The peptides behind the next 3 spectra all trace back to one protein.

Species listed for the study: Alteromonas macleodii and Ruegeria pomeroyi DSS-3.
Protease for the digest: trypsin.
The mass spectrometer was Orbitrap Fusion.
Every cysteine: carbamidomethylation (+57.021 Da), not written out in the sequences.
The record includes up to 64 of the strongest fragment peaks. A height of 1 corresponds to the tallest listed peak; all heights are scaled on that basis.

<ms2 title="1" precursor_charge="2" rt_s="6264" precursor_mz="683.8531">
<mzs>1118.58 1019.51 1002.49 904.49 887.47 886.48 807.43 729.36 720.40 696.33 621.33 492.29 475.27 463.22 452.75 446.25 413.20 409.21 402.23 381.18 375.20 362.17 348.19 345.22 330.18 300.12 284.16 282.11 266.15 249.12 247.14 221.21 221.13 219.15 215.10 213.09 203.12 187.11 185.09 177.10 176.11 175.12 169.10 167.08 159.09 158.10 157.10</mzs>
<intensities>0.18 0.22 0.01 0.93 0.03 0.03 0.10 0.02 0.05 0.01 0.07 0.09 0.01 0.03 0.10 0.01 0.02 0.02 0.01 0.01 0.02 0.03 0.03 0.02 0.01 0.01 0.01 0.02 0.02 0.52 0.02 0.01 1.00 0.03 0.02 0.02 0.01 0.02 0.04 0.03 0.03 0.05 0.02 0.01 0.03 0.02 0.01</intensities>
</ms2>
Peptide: TFVDPSVEFGLR [very high, 99%]
Annotated peaks:
PS-28 internal	157.10
PS-18 internal	167.08
SV-18 internal	169.10
y(1)	175.12
PS internal	185.09
SV internal	187.11
DP internal	213.09
VD internal	215.10
FV-28 internal	219.15
a(2)	221.13
FV internal	247.14
b(2)	249.12
PSV-18 internal	266.15
DPS-18 internal	282.11
PSV internal	284.16
DPS internal	300.12
b(3)-18	330.18
y(3)	345.22
b(3)	348.19
FVD internal	362.17
PSVE internal	413.20
y(8)^2+	452.75
b(4)	463.22
y(4)-17	475.27
y(4)	492.29
y(5)	621.33
y(6)	720.40
y(7)	807.43
y(8)-18	886.48
y(8)-17	887.47
y(8)	904.49
y(9)-17	1002.49
y(9)	1019.51
y(10)	1118.58

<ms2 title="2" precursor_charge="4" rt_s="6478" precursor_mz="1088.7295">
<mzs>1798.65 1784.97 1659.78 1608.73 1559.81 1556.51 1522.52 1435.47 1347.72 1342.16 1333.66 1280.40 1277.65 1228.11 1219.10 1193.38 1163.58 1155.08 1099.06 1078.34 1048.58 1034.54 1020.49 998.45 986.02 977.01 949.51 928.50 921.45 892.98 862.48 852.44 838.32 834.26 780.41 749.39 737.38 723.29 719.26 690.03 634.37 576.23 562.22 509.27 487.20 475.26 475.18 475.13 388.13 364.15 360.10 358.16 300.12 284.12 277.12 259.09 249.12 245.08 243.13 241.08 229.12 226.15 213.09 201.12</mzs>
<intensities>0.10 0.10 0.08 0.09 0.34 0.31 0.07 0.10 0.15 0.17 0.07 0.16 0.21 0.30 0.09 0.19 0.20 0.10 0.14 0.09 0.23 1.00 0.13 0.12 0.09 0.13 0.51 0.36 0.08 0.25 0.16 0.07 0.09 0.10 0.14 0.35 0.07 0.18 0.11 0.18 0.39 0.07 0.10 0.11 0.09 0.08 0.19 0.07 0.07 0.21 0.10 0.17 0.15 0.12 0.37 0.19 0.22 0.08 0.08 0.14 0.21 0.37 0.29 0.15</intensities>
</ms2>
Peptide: FESPDFDEDDEDDIEVEEEPDAPKPDAEVVSLDSFRKP [very high, 99%]
Annotated peaks:
SL internal	201.12
PD internal	213.09
y(2)-18	226.15
DI internal	229.12
EE-18 internal	241.08
IE internal	243.13
DE internal	245.08
a(2)	249.12
EE internal	259.09
b(2)	277.12
PDA internal	284.12
SPD internal	300.12
DIE internal	358.16
DED internal	360.10
b(3)	364.15
EEE internal	388.13
DEDD internal	475.13
PDFD internal	475.18
y(8)^2+	475.26
EVEE internal	487.20
PDAPK internal	509.27
b(5)	576.23
y(5)	634.37
y(19)^3+	690.03
b(6)	723.29
y(6)	749.39
y(14)^2+	780.41
b(7)	838.32
y(7)	862.48
y(16)^2+	892.98
y(17)^2+	928.50
y(8)	949.51
y(18)-18^2+	977.01
y(18)^2+	986.02
y(19)^2+	1034.54
y(9)	1048.58
y(20)^2+	1099.06
y(21)^2+	1163.58
y(22)-18^2+	1219.10
y(22)^2+	1228.11
y(23)^2+	1277.65
y(24)-17^2+	1333.66
y(24)^2+	1342.16
y(12)	1347.72
b(13)	1556.51
y(14)	1559.81
y(16)	1784.97
b(15)	1798.65

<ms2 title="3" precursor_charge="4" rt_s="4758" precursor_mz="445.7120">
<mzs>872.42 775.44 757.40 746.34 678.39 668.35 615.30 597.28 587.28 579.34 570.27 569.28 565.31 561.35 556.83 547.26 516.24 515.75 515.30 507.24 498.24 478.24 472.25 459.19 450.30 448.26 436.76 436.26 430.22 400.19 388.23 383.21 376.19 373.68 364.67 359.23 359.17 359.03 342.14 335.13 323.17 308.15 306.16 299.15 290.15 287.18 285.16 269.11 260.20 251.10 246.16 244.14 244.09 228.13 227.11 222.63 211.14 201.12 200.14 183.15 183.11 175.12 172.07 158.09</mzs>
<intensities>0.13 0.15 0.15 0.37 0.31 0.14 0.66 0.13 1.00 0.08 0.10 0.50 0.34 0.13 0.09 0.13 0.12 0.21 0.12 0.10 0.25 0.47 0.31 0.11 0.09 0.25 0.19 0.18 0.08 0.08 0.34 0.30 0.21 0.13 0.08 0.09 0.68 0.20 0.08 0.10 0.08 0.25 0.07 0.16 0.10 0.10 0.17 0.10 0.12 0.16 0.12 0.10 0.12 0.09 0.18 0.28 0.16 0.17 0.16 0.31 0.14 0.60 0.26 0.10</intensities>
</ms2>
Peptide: SRDIDYGNLMHTAMR [very high, 99%]
Annotated peaks:
y(1)-17	158.09
GN internal	172.07
y(1)	175.12
NL-28 internal	200.14
b(2)-17	227.11
NL internal	228.13
b(2)	244.14
MH internal	269.11
GNL internal	285.16
y(5)-18^2+	299.15
y(2)	306.16
y(5)^2+	308.15
YGN internal	335.13
b(3)-17	342.14
b(3)	359.17
y(6)-18^2+	364.67
y(6)^2+	373.68
y(7)^2+	430.22
b(4)	472.25
y(4)	478.24
y(9)-17^2+	507.24
y(9)^2+	515.75
b(5)	587.28
y(10)^2+	597.28
y(5)	615.30
y(6)	746.34
Likely also present: IDQRFPLDQVADAHR, charge 4, m/z 445.98; its peaks: y(3) 383.21, y(4) 498.24, y(5) 569.28, y(6) 668.35

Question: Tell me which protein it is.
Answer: Stringent starvation protein B (SPO1907, Q5LS62, Ruegeria pomeroyi).

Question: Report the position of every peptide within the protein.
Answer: SRDIDYGNLMHTAMR (2-16), TFVDPSVEFGLR (102-113), FESPDFDEDDEDDIEVEEEPDAPKPDAEVVSLDSFRKP (114-151).

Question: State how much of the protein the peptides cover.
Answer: A total of 65 of 151 residues (43%).